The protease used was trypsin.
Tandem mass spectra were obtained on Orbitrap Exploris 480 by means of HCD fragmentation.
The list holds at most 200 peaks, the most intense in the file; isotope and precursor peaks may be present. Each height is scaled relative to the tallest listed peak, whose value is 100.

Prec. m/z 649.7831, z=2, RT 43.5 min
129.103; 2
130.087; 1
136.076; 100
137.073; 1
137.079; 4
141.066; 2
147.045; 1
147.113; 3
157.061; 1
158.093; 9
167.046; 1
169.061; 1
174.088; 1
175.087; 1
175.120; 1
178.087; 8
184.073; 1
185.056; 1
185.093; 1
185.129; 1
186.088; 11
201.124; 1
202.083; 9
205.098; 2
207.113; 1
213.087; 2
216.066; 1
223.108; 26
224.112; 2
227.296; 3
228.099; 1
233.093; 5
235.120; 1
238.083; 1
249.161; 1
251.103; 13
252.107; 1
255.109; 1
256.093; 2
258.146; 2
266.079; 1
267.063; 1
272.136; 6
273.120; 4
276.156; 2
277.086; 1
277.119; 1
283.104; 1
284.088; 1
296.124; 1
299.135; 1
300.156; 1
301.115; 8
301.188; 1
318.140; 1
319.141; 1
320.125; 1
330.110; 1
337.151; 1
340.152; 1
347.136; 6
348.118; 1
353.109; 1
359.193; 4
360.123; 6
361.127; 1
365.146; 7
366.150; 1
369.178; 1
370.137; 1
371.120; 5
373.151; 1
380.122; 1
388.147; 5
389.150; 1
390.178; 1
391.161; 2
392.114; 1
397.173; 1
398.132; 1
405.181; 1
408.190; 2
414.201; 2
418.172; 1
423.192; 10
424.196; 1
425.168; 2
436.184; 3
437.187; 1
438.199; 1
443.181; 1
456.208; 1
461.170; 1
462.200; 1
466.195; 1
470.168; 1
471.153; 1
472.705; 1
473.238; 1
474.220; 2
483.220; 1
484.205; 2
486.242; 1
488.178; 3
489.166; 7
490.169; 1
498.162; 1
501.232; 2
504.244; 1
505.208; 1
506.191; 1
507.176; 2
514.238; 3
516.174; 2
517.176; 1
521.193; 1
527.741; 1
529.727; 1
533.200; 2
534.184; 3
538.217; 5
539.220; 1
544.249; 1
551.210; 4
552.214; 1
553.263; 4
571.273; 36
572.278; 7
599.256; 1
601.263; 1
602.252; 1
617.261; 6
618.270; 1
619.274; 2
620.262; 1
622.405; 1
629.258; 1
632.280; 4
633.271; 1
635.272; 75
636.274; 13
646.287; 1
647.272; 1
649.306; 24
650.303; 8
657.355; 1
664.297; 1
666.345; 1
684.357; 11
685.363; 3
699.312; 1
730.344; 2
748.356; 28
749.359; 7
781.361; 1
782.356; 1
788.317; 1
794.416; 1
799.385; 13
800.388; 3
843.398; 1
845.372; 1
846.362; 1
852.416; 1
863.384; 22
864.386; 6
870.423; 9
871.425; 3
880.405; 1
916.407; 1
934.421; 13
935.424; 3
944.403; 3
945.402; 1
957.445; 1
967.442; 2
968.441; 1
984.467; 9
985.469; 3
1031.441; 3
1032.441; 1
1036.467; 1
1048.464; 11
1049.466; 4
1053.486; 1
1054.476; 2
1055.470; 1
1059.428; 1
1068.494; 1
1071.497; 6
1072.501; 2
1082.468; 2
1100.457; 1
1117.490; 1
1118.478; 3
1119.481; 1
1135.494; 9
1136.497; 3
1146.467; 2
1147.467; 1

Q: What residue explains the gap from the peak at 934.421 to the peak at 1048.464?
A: Here the gap is 114.043, a match for asparagine (N) with its residue mass of 114.043.

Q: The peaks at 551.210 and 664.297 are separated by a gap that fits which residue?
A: A gap of 113.087 fits leucine or isoleucine (L/I), residue mass 113.084.

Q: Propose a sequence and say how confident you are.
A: YSNADLPDM(ox)EK, probability 99%

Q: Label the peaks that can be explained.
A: 129.103 = y1-H2O | 130.087 = y1-NH3 | 136.076 = imm Y | 137.079 = imm Y 13C | 147.113 = y1 | 158.093 = internal NA-CO | 174.088 = internal SN-CO | 184.073 = internal SN-H2O | 185.093 = internal PD-CO | 186.088 = internal NA | 202.083 = internal SN | 213.087 = internal PD | 223.108 = a2 | 224.112 = a2 13C | 233.093 = b2-H2O | 251.103 = b2 | 252.107 = b2 13C | 255.109 = internal SNA-H2O | 258.146 = y2-H2O | 273.120 = internal SNA | 276.156 = y2 | 277.086 = internal M(ox)E | 300.156 = internal ADL | 301.115 = internal NAD | 318.140 = y5 2+ | 337.151 = a3 | 347.136 = b3-H2O | 348.118 = b3-NH3 | 359.193 = y3-CH4SO | 360.123 = internal PDM(ox) | 361.127 = internal PDM(ox) 13C | 365.146 = b3 | 366.150 = b3 13C | 388.147 = internal SNAD | 389.150 = internal SNAD 13C | 392.114 = internal DM(ox)E | 405.181 = y3-H2O | 408.190 = a4 | 414.201 = internal NADL | 418.172 = b4-H2O | 423.192 = y3 | 424.196 = y3 13C | 436.184 = b4 | 437.187 = b4 13C | 474.220 = y4-CH4SO | 489.166 = internal PDM(ox)E | 490.169 = internal PDM(ox)E 13C | 521.193 = y4-NH3 | 533.200 = b5-H2O | 534.184 = b5-NH3 | 538.217 = y4 | 539.220 = y4 13C | 551.210 = b5 | 552.214 = b5 13C | 571.273 = y5-CH4SO | 572.278 = y5-CH4SO 13C | 617.261 = y5-H2O | 618.270 = y5-H2O 13C | 635.272 = y5 | 636.274 = y5 13C | 646.287 = b6-H2O | 647.272 = b6-NH3 | 664.297 = b6 | 684.357 = y6-CH4SO | 685.363 = y6-CH4SO 13C | 730.344 = y6-H2O | 748.356 = y6 | 749.359 = y6 13C | 799.385 = y7-CH4SO | 800.388 = y7-CH4SO 13C | 845.372 = y7-H2O | 846.362 = y7-NH3 | 863.384 = y7 | 864.386 = y7 13C | 870.423 = y8-CH4SO | 871.425 = y8-CH4SO 13C | 916.407 = y8-H2O | 934.421 = y8 | 935.424 = y8 13C | 984.467 = y9-CH4SO | 985.469 = y9-CH4SO 13C | 1031.441 = y9-NH3 | 1032.441 = y9-NH3 13C | 1048.464 = y9 | 1049.466 = y9 13C | 1071.497 = y10-CH4SO | 1072.501 = y10-CH4SO 13C | 1117.490 = y10-H2O | 1118.478 = y10-NH3 | 1119.481 = y10-NH3 13C | 1135.494 = y10 | 1136.497 = y10 13C

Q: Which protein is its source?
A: Autophagy-related protein 8h (ATG8H, Q8S925), residues 39 to 49.

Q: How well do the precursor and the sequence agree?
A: m/z calculated: 649.7821. Resulting error: +1.6 ppm.

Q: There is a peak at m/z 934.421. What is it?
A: The m/z 934.421 peak is y8, meaning the last 8 residues (ADLPDMEK), charge 1+.